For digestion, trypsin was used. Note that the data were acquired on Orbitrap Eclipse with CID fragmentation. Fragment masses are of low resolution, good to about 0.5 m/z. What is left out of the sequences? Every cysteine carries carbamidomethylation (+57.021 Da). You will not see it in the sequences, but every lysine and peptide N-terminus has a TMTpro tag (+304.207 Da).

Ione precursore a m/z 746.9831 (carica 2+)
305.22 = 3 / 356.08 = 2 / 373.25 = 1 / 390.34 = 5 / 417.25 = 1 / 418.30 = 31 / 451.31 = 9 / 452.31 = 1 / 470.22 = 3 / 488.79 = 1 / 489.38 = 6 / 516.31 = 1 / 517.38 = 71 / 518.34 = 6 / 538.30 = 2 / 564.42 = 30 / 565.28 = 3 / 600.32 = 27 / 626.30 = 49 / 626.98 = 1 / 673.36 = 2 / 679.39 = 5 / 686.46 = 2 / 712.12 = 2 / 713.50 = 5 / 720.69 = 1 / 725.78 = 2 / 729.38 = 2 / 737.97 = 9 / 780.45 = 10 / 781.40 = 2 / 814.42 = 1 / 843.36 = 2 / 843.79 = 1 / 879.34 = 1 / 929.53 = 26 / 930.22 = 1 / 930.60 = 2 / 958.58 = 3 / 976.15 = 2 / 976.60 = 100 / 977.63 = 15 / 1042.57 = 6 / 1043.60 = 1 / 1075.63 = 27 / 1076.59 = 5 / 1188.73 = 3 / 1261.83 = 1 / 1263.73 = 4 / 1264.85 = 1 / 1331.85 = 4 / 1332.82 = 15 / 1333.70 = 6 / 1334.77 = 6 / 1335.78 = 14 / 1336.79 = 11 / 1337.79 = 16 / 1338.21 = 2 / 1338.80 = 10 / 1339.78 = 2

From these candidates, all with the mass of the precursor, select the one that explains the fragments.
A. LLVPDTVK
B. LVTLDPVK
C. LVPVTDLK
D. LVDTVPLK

(C)
Matches among the b and y ions: 5 for A, 8 for B, 16 for C and 10 for D.

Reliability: confident, 99%
Annotated peaks:
y(6)	976.60
b(2)	517.38
b(1)	418.30
y(2)	564.42
y(7)	1075.63
b(6)	929.53
y(6) iso1	977.63
y(4)	780.45
precursor-H2O^2	737.97
y(1)	451.31
a(2)	489.38
b(2) iso1	518.34
b(7)	1042.57
b(4)	713.50
y(7) iso1	1076.59
a(1)	390.34
y(3)	679.39
y(2) iso1	565.28
y(6)-H2O	958.58
y(4) iso1	781.40
b(7) iso1	1043.60
y(1) iso1	452.31